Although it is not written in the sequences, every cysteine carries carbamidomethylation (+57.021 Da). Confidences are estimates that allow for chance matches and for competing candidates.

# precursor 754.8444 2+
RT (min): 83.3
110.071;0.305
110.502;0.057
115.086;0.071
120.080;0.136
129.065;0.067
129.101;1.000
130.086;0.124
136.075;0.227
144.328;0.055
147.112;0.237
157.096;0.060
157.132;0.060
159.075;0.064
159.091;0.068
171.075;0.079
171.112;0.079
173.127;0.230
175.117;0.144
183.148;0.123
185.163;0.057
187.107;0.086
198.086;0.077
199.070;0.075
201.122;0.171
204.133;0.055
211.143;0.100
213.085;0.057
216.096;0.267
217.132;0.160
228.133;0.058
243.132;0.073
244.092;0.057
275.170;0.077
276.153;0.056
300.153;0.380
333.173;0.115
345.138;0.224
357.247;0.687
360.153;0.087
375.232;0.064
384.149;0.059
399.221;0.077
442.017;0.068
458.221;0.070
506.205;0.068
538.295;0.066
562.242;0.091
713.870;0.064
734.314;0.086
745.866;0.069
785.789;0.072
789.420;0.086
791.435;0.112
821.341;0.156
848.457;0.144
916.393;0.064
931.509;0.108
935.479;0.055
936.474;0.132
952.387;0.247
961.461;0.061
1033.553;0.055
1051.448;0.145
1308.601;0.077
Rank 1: TNELVMSLDDDEK
Match confidence: 0.99
Competing matches: none
Mods: none
Intensity explained: 34%
Backbone bonds with an ion: 9 of 12
From protein: Uncharacterized protein (c9h2orf76, A0A671TSN6)
Location: 69-81
Observed mass: 1507.674 Da
Order not fixed by the main ion series: T1-N2, L8-D9
Annotation: 129.101 = y1-H2O | 216.096 = b2 | 952.387 = y8 | 147.112 = y1 | 345.138 = b3 | 821.341 = y7 | 1051.448 = y9 | 130.086 = y1-NH3 | 734.314 = y6 | 198.086 = b2-H2O | 199.070 = b2-NH3 | 458.221 = b4 | 506.205 = y4 | 276.153 = y2

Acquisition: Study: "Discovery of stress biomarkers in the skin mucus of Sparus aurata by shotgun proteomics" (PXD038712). The material is from Sparus aurata. Recorded for this sample: material: skin mucus; treatment: repeated net-handling. Enzyme: trypsin. Acquisition instrument: Q Exactive.